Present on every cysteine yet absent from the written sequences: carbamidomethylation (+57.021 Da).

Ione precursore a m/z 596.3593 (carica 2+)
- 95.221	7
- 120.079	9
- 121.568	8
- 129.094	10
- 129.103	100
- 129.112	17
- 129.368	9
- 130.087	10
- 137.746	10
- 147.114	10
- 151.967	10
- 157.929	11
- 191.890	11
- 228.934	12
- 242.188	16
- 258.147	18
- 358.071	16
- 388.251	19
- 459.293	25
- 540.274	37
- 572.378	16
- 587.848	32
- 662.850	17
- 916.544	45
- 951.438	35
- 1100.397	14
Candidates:
1. KFSEKIALQK	0.99
Modifications: none
Elemental formula: C55H94N14O15
Calculated monoisotopic mass: 1190.7023 Da
Mass error: +1.5 ppm
Intensity explained: 54%
Protein: CREB-regulated transcription coactivator 2 (CRTC2, Q53ET0)
Protein positions: 21-30
Taxon: Homo sapiens
Labelled peaks: 129.103 y1-H2O, 916.544 y8, 587.848 precursor-NH3++, 459.293 y4, 388.251 y3, 258.147 y2-NH3, 572.378 y5, 147.114 y1, 130.087 y1-NH3, 120.079 F immonium

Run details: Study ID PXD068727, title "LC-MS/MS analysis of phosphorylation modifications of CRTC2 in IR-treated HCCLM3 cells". Derived from Homo sapiens. The sample: strain: HCCLM3; material: cells; treatment: ionizing irradiation; extract: CRTC2 pull-down, tryptic digest. The proteins had been digested by trypsin. Fragment spectra were generated by HCD and measured on Orbitrap Eclipse.